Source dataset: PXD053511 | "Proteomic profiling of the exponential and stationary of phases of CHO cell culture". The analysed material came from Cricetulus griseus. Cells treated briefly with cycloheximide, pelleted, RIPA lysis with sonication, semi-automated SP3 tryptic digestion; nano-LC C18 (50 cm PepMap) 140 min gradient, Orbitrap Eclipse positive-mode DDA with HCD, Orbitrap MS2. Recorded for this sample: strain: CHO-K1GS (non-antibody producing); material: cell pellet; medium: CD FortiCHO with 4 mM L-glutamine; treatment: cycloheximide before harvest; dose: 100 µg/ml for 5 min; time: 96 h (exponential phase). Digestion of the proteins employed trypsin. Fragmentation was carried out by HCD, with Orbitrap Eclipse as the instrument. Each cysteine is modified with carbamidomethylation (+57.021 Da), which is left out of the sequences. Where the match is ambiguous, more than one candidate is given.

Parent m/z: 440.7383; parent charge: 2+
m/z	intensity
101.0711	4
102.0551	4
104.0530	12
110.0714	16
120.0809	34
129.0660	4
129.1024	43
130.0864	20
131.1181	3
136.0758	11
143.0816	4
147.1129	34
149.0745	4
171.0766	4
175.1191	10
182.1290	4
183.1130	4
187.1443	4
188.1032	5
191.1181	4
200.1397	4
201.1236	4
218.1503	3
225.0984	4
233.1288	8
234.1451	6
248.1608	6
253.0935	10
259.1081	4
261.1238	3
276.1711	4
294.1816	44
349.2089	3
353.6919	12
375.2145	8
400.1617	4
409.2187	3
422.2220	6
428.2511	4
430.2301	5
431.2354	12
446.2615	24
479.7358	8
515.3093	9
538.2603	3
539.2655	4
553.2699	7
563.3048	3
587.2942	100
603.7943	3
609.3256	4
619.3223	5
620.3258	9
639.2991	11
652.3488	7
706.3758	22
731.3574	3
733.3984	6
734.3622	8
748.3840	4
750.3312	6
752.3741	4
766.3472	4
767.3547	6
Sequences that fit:
1. FARPDFK [98%]
PTMs: none; Calculated mass: 879.4603 Da; Mass error: +2.0 ppm; Share of listed intensity explained: 47%; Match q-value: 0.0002; Protein match: PRA1 family protein (Arl6ip5, G3GS61); Position in protein: 21-27; Taxon: Cricetulus griseus; Neutral mass: 879.462 Da; Residues the ladder does not order: A2-R3, P4-D5
Annotation: 587.29: b5, 294.18: y2, 129.10: y1-H2O, 120.08: imm F, 147.11: y1, 130.09: y1-NH3, 734.36: b6, 375.21: b3, 733.40: y6, 276.17: y2-H2O, 191.12: a2
Another precursor seems to contribute: NTFDHPYPTTK, charge 3, m/z 440.88; its peaks: 248.16: y2, 349.21: y3, 446.26: y4, 609.33: y5, 706.38: y6